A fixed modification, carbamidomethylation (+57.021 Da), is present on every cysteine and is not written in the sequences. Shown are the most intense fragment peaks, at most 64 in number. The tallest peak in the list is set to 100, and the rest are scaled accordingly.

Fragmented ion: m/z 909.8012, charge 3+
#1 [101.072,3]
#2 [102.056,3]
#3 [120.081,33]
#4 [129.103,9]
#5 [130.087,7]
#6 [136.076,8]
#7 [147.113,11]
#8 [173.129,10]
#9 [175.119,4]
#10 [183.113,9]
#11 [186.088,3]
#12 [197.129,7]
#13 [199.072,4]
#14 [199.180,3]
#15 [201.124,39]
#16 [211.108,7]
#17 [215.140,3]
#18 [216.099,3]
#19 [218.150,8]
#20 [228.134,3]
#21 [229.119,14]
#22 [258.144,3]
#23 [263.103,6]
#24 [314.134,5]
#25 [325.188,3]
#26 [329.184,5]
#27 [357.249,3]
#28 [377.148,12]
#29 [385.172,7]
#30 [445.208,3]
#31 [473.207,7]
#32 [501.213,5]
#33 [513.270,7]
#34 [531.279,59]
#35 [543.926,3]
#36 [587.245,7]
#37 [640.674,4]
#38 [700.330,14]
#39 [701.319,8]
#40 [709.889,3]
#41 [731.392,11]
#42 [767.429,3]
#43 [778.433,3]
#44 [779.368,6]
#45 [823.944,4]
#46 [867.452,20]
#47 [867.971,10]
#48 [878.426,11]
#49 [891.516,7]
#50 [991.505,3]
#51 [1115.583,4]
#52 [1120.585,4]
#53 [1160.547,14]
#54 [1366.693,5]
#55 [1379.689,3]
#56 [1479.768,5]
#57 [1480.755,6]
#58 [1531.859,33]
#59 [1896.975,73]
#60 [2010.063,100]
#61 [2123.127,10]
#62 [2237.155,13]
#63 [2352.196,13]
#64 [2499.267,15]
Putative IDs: {"EVFDNILYSDLRFPSTVSIPSEAK": 0.99}
Molecular formula: C124H191N29O40; Monoisotopic mass: 2726.3803 Da; Share of listed intensity explained: 79%; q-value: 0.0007; Organism: Trypanosoma brucei; Observed mass: 2726.382 Da
Explained peaks: a1+ = 102.056, imm. F = 120.081, y1-H2O+ = 129.103, y1-NH3+ = 130.087, imm. Y = 136.076, y1+ = 147.113, a2+ = 201.124, b2-H2O+ = 211.108, y2+ = 218.150, internal NI = 228.134, b2+ = 229.119, internal FD = 263.103, internal PSE = 314.134, y3-H2O+ = 329.184, internal FDN = 377.148, internal PSEA = 385.172, b4-H2O+ = 473.207, y5-H2O+ = 513.270, y5+ = 531.279, b5-H2O+ = 587.245, b6-H2O+ = 700.330, b6-NH3+ = 701.319, y13++ = 709.889, y7+ = 731.392, y15++ = 823.944, y16++ = 867.452, y11+ = 1115.583, y14+ = 1531.859, y17+ = 1896.975, y18+ = 2010.063, y19+ = 2123.127, y20+ = 2237.155, y21+ = 2352.196, y22+ = 2499.267

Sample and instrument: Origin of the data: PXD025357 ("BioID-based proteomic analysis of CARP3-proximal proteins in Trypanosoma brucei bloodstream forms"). Sample species: Trypanosoma brucei. Sample details: material: cells; time: bloodstream form. The proteins were cleaved with trypsin. Spectra from Q Exactive. Processing: isotope clusters collapsed and converted to charge 1; other peaks left as measured.